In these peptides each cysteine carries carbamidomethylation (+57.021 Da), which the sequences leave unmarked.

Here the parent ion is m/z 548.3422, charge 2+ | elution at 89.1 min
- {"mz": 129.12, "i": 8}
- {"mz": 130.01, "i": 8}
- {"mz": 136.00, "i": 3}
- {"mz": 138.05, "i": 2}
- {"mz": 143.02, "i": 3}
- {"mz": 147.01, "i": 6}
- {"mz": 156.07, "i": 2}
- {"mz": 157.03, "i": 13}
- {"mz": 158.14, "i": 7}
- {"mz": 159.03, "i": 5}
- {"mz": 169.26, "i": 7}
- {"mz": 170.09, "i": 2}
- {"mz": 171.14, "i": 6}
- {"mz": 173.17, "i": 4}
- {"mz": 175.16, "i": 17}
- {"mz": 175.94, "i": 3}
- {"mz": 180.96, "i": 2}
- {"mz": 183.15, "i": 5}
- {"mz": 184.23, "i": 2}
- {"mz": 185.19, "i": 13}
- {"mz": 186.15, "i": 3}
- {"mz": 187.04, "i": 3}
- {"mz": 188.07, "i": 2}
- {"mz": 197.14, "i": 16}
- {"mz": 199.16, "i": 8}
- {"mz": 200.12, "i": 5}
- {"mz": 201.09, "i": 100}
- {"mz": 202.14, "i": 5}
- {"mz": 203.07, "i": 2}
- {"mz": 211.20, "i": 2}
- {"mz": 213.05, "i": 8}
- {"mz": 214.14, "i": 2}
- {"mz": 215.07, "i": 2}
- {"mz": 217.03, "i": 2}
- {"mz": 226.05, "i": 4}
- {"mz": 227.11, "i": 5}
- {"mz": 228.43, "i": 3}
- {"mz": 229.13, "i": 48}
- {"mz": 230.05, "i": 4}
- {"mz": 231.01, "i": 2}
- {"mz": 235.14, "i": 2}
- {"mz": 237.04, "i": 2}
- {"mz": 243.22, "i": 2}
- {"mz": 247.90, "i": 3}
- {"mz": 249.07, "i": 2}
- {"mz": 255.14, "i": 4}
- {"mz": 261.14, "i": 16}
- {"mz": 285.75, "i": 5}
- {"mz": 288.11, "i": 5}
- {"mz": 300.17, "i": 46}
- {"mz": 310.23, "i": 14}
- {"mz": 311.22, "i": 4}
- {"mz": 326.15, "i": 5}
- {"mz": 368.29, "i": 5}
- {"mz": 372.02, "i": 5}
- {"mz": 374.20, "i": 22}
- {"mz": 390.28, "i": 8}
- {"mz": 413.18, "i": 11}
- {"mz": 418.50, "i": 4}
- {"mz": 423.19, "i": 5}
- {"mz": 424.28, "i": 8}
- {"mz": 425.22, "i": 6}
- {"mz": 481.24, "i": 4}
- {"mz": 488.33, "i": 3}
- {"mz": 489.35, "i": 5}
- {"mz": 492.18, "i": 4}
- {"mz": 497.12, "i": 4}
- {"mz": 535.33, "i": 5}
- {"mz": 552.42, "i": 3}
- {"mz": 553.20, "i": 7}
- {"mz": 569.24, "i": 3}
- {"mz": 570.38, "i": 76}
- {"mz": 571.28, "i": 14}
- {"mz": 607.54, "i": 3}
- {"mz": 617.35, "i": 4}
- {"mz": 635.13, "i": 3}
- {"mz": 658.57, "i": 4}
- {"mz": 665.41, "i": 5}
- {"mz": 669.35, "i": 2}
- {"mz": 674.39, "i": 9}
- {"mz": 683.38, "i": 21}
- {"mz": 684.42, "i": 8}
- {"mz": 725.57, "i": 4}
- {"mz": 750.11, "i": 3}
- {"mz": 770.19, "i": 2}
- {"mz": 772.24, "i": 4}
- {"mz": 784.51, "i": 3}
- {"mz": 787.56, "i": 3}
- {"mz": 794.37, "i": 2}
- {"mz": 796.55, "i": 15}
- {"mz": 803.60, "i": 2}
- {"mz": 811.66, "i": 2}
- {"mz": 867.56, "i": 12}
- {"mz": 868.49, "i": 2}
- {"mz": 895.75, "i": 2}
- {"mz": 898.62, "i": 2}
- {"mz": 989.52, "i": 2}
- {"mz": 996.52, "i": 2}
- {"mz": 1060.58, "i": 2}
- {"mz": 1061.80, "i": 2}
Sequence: DLAIIPVLNK (prob. 0.99)
Molecular formula: C51H90N12O14
Theoretical neutral mass: 1094.6699 Da
Error: -0.1 ppm
Matched intensity: 53%
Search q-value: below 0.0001
Taxon: Mycolicibacterium smegmatis
Annotated peaks:
y1-18: 129.12
y1: 147.01
a2: 201.09
b2-18: 211.20
b2: 229.13
y2-18: 243.22
y2: 261.14
b3: 300.17
y3: 374.20
b4: 413.18
y5: 570.38
y5 iso1: 571.28
y6: 683.38
y6 iso1: 684.42
y7: 796.55
y8: 867.56
y8 iso1: 868.49

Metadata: The material is from Mycolicibacterium smegmatis. Experimental condition: material: whole cells; medium: Middlebrook 7H9; time: mid-exponential phase (OD600 0.8); genotype: wild type. Digestion: trypsin. Data acquired on Orbitrap Fusion. Low-resolution MS/MS; allow 0.5 m/z on fragment masses.